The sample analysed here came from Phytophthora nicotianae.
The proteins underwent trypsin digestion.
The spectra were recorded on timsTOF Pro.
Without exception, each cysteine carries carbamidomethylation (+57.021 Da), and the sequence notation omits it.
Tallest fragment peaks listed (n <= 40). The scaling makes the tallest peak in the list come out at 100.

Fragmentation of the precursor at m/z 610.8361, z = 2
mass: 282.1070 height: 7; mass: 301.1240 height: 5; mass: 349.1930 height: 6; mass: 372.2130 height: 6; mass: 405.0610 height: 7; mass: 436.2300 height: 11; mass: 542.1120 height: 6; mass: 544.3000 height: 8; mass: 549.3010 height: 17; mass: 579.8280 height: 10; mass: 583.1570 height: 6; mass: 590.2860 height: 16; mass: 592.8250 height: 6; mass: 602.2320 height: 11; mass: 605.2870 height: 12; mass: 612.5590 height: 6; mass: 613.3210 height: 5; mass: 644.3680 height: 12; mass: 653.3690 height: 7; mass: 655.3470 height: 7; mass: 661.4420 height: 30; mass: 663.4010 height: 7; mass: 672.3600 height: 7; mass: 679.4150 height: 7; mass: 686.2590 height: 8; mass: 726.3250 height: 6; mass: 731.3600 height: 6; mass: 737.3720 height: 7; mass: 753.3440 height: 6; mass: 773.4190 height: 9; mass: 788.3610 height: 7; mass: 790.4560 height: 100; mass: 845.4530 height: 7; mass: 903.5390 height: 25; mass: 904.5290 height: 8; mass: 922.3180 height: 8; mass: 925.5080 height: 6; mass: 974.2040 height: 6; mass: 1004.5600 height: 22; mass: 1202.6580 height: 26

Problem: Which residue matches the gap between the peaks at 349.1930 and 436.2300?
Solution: The separation is 87.0370, consistent with serine (S) at residue mass 87.0320.

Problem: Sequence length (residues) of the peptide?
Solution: Number of residues: 11.

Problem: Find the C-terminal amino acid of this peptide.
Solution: Lysine [K].

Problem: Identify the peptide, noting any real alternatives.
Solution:
1) DTTLQIISAMK (prob. 99%)

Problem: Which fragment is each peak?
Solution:
ion	m/z
y3	349.1930
y4	436.2300
a6	644.3680
b6	672.3600
y7	790.4560
y8	903.5390
b9-H2O	925.5080